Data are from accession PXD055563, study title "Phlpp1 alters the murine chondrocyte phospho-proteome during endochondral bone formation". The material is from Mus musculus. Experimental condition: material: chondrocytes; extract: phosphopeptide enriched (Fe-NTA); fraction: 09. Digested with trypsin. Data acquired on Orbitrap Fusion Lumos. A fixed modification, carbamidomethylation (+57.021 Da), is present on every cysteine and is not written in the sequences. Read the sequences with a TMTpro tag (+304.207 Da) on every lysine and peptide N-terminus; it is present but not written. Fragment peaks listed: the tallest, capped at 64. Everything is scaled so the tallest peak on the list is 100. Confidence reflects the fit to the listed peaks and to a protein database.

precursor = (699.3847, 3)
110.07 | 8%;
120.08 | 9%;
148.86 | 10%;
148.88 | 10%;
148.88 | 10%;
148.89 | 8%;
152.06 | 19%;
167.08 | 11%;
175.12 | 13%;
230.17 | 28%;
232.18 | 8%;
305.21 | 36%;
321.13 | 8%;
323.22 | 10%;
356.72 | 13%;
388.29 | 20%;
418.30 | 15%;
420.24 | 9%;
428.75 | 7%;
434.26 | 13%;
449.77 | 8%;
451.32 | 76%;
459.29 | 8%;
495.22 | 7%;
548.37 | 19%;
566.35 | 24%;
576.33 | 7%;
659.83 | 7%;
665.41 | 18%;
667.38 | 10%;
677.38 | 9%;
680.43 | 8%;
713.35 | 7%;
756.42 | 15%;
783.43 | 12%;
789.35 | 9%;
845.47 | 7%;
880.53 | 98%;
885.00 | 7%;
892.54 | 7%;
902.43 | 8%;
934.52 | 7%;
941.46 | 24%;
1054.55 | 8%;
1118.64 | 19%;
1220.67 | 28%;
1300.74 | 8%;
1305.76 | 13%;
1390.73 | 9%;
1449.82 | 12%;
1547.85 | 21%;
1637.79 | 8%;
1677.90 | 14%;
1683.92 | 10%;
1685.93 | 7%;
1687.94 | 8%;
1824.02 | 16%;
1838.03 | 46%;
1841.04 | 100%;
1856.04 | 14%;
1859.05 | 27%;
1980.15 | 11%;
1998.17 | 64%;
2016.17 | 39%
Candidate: PGPRVS[Phospho]PENLVDK (very strong, 99%)
PTMs: phosphorylation on S6
Error: -0.1 ppm
Explained intensity: 32%
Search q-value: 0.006
Protein's organism: Mus musculus
Neutral mass: 2095.132 Da
Residues whose order the peaks leave open: P1-G2, P3-R4, V5-S6, P7-E8
Assignments: intact tag = 305.21 | b_4 2+ = 356.72 | y_1 = 451.32 | b_2 = 459.29 | y_2 = 566.35 | b_9 2+ = 659.83 | y_3 = 665.41 | b_10-H3PO4 2+ = 667.38 | b_6-H3PO4 = 880.53 | y_5 = 892.54 | y_7 = 1118.64 | b_9-H3PO4 = 1220.67 | b_12-H3PO4 = 1547.85